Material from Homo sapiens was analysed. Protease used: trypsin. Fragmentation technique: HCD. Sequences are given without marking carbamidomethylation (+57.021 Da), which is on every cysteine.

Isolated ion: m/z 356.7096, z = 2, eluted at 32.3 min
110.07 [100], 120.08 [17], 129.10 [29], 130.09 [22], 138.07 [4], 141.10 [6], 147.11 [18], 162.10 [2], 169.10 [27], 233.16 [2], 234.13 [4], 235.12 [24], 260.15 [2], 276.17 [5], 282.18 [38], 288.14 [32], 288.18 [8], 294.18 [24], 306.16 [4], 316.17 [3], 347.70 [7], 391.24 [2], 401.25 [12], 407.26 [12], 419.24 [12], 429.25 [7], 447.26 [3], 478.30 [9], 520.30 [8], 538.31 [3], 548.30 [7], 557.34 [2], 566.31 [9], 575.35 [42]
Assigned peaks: {"147.11": "y1+ +K", "294.18": "y2+ +F", "407.26": "y3+ +L", "478.30": "y4+ +A", "575.35": "y5+ +P", "288.18": "y5++", "235.12": "b2+ +HP", "306.16": "b3+ +A", "419.24": "b4+ +L", "566.31": "b5+ +F", "129.10": "y1-H2O+", "130.09": "y1-NH3+", "276.17": "y2-H2O+", "288.14": "b3-H2O+", "548.30": "b5-H2O+", "391.24": "a4+", "538.31": "a5+", "347.70": "prec-H2O++", "141.10": "internal PA-CO", "169.10": "internal PA", "282.18": "internal PAL", "429.25": "internal PALF", "110.07": "Imm-H", "120.08": "Imm-F"}
Best hit: HPALFK (confident)
PTMs: none; Formula: C35H53N9O7; Calculated monoisotopic mass: 711.4068 Da; Mass error: -3.0 ppm; Bonds covered: 5 of 5; Taxon: Homo sapiens; Measured neutral mass: 711.405 Da; Order not shown by the fragments: none